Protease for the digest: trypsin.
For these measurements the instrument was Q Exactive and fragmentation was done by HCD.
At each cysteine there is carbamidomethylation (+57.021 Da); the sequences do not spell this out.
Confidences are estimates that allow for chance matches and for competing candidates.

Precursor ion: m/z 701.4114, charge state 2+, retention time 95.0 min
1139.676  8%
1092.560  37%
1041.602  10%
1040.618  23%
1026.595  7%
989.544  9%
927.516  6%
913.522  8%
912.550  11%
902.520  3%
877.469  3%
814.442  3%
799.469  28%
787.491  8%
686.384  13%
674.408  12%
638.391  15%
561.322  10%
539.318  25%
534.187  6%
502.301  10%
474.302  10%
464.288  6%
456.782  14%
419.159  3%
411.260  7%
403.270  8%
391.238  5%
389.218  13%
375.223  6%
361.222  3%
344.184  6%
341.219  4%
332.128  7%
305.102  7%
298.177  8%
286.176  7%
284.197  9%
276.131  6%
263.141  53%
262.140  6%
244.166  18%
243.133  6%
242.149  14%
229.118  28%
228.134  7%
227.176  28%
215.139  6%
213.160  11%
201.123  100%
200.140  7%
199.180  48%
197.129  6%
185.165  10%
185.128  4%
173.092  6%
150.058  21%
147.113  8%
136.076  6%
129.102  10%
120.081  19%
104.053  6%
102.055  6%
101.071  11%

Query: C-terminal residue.
Methionine (M).

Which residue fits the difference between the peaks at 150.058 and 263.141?
The interval measures 113.083 and matches leucine or isoleucine (L/I), residue mass 113.084.

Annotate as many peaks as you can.
m/z 150.058: y1
m/z 263.141: y2
m/z 227.176: b2
m/z 284.197: b3
m/z 502.301: b5
m/z 686.384: b7
m/z 799.469: b8
m/z 912.550: b9
m/z 1040.618: b10
m/z 1139.676: b11
m/z 199.180: a2
m/z 276.131: internal-GFA
m/z 298.177: internal-PSL
m/z 341.219: internal-LQV
m/z 389.218: internal-IGFA
m/z 411.260: internal-PSLL
m/z 539.318: internal-PSLLQ
m/z 101.071: immonium Q
m/z 104.053: immonium M
m/z 120.081: immonium F

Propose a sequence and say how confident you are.
- IIGFAPSLLQVIM [secure]

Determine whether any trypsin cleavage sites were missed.
Zero missed sites.

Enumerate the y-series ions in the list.
y1 and y2.

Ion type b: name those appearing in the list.
b2, b3, b5, b7, b8, b9, b10 and b11.

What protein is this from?
Importin N-terminal domain-containing protein (PSYICH_LOCUS637, A0A9P0G7Q8), residues 32 to 44.